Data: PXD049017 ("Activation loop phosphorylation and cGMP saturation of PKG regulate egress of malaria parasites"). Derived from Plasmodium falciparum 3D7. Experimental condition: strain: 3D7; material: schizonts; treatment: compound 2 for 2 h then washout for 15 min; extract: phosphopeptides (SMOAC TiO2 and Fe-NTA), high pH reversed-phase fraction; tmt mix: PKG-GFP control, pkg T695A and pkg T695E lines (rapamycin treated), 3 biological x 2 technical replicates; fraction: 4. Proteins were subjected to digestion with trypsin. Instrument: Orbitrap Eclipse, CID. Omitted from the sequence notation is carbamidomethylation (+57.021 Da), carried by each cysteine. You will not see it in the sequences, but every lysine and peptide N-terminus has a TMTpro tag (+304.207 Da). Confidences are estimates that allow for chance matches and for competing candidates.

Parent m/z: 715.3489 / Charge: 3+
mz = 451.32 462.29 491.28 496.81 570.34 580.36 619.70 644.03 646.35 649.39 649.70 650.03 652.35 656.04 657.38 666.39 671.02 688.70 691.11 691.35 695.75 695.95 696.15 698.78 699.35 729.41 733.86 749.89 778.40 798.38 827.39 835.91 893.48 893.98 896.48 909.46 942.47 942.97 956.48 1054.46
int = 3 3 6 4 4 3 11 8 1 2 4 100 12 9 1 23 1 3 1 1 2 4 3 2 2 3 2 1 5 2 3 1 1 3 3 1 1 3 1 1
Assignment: ADKS[+79.9663]FCS[+79.9663]EK (99%)
Modifications: phosphorylation on S4 and phosphorylation on S7
Chemical formula: C68[13C]21H147N15[15N]6O32P2S
Calculated monoisotopic mass: 2143.0244 Da
Bonds covered: 6 of 8
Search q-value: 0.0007
Protein: Uncharacterized protein (PF3D7_0932000, C0H583)
Protein positions: 21-29
Order not fixed by the main ion series: A1-D2, F5-C6
Fragment assignments:
* 451.32 = y1
* 462.29 = b3++
* 491.28 = b2
* 496.81 = b4-H3PO4++
* 570.34 = b5-H3PO4++
* 580.36 = y2
* 649.39 = y3-H3PO4
* 699.35 = b6++
* 733.86 = b7-H3PO4++
* 778.40 = y7-H3PO4++
* 798.38 = b8-H3PO4++
* 827.39 = y7++
* 835.91 = y8-H3PO4++
* 956.48 = y5-H3PO4
* 1054.46 = y5